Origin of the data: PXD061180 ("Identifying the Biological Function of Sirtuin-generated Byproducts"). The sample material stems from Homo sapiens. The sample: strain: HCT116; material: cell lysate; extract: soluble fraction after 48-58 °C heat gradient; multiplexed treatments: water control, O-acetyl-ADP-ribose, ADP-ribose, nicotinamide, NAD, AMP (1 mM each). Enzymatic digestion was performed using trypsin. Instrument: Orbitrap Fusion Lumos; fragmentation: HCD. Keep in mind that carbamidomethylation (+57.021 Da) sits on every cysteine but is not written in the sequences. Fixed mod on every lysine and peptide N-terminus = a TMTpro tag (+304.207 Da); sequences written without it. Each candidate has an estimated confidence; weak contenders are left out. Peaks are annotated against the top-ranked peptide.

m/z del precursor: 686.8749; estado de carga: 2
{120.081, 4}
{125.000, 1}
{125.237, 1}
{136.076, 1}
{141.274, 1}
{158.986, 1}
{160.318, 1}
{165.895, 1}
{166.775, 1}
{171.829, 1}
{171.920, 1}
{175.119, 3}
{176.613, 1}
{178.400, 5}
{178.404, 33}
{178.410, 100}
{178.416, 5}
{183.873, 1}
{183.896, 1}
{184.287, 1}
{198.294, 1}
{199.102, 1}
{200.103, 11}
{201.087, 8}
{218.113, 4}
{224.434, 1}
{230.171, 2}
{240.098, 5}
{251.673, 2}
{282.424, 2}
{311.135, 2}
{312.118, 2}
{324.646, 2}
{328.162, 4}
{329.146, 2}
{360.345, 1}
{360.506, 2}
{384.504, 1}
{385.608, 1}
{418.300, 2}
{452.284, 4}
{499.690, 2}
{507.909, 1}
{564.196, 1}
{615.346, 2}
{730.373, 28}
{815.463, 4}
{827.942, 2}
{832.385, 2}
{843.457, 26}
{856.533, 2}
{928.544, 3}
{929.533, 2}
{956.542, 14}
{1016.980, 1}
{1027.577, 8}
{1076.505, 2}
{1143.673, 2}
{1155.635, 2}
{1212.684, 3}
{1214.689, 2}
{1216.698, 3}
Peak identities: 218.113 = y2, 452.284 = b1, 615.346 = b2, 730.373 = b3, 843.457 = b4, 956.542 = b5, 1027.577 = b6, 1155.635 = b7, 200.103 = y2-H2O, 201.087 = y2-NH3, 328.162 = y3-H2O, 329.146 = y3-NH3, 815.463 = a4, 928.544 = a5, 120.081 = imm F, 136.076 = imm Y
What it could be:
1. FYDLLAQQA, 0.99
Modified residues: only the fixed ones | Molecular formula: C58[13C]7H98N12[15N]2O18 | Precursor mass error: -0.5 ppm | Backbone bonds with an ion: 7 of 8 | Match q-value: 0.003 | Protein match: Nucleoporin Nup37 (NUP37, Q8NFH4) | Location: 192-200 | Species: Homo sapiens | Stretches of unproven order: Q8-A9